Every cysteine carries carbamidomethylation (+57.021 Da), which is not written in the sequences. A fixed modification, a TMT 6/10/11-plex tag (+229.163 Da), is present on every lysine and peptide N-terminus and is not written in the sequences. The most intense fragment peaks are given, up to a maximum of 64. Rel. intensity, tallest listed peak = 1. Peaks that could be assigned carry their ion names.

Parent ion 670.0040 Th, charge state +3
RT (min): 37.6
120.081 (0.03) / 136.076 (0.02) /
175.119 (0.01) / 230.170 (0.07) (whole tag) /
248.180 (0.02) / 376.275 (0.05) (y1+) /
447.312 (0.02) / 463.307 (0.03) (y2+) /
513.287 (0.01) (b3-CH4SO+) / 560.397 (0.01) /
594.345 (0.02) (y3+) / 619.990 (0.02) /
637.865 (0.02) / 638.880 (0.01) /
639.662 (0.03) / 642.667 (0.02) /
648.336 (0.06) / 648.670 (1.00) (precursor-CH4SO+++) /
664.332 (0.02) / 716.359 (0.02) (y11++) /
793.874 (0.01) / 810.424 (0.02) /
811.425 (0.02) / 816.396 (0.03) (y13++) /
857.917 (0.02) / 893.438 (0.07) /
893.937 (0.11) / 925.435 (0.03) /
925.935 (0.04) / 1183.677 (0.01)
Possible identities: {"M(+15.99)AEIMGANISEMSK and a sodium ion in place of a proton (+21.982 Da), position not fixed by the fragments": 0.30, "MAEIM(+15.99)GANISEMSK with a sodium ion in place of a proton (+21.982 Da) (unlocalised)": 0.10}
Neutral mass: 2006.990 Da

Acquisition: The sample analysed here came from Oceanidesulfovibrio marinus. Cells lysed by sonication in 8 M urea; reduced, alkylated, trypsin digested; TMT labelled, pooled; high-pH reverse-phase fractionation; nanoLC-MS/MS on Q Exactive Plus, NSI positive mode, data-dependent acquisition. Experimental condition: run type: fraction series; strain: CS1; material: cells. Digestion enzyme: trypsin. Data were collected with HCD fragmentation on Q Exactive Plus.